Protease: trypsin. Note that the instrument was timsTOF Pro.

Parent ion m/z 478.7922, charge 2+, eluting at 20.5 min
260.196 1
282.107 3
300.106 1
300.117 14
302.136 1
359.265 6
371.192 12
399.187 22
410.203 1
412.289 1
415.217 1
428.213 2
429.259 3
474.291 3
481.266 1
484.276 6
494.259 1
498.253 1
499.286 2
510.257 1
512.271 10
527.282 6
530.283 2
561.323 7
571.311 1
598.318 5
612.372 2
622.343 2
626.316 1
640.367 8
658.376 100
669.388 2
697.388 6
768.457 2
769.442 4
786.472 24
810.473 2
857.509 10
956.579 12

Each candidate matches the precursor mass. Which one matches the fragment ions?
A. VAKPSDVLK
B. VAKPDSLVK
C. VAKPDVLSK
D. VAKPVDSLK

A, i.e. VAKPSDVLK. Ion matches (b and y): 11 for A, 8 for B, 6 for C and 8 for D.

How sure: 99%
Interpreted peaks: 658.376: y6, 786.472: y7, 399.187: internal PSDV, 300.117: internal PSD, 956.579: parent, 512.271: internal PSDVL, 857.509: y8, 640.367: y6-H2O, 561.323: y5, 697.388: b7, 359.265: y3, 598.318: b6, 769.442: y7-NH3, 474.291: y4, 282.107: internal PSD-H2O, 429.259: y8^2, 428.213: internal KPSD, 810.473: b8, 669.388: a7, 768.457: y7-H2O, 260.196: y2, 302.136: internal SDV, 415.217: internal SDVL